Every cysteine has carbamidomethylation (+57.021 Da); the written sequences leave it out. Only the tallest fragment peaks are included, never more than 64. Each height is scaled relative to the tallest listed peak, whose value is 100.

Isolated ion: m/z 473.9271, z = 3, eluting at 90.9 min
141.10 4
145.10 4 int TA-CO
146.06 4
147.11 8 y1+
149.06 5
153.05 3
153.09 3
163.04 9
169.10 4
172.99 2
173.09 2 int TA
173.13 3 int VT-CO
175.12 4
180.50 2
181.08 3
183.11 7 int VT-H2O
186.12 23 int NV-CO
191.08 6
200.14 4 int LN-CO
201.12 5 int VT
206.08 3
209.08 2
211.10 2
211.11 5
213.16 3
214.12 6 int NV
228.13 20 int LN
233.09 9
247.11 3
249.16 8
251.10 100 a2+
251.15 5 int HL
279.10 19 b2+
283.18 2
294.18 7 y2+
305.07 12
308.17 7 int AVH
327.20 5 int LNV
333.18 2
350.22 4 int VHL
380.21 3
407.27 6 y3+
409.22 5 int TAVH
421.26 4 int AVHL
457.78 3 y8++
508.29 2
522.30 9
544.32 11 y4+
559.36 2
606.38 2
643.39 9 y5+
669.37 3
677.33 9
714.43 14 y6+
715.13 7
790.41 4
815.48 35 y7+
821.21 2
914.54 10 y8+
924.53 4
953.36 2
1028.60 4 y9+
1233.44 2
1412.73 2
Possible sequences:
1) DYLNVTAVHLFK, near certain
Mods: none; Molecular formula: C67H102N16O18; Calculated monoisotopic mass: 1418.7558 Da; Protein match: Coagulation factor XIII A chain (F13a1, Q8BH61)

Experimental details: Sample from Mus musculus. The sample: material: cerebrospinal fluid. Proteolytic enzyme: trypsin. These are HCD spectra acquired on Q Exactive HF.